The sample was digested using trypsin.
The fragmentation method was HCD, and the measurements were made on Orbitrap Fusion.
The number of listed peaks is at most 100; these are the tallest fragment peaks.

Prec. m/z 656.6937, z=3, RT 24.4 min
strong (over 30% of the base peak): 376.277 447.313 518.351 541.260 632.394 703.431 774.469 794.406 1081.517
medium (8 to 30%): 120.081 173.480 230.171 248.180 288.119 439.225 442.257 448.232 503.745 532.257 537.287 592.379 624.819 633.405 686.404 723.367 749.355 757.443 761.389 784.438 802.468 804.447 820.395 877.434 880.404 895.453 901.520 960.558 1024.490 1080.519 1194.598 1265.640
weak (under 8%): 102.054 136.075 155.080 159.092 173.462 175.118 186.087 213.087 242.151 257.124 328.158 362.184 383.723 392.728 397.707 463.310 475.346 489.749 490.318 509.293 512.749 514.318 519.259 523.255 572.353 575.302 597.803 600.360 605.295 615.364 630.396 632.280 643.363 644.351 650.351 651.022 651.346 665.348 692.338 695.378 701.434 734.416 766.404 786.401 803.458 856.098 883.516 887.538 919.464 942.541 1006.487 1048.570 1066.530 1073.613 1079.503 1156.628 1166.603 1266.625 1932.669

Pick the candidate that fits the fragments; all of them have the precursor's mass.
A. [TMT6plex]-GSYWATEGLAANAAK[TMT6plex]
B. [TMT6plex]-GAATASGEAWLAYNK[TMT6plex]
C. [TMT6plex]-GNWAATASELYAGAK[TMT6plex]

Answer: A

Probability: 99%
Peak identities: 376.277 [y1], 447.313 [y2], 518.351 [y3], 632.394 [y4], 703.431 [y5], 774.469 [y6], 1073.613 [y9], 537.287 [b3], 723.367 [b4], 794.406 [b5], 895.453 [b6], 1024.490 [b7], 1081.517 [b8], 1194.598 [b9], 1265.640 [b10], 615.364 [y4-NH3], 686.404 [y5-NH3], 757.443 [y6-NH3], 877.434 [b6-H2O], 1006.487 [b7-H2O], 509.293 [a3], 1166.603 [a9], 651.022 [precursor-NH3^3], 186.087 [int AN], 242.151 [int GLA], 257.124 [int AAN], 288.119 [int TEG], 102.054 [Imm-E], 136.075 [Imm-Y], 159.092 [Imm-W], 230.171 [whole tag]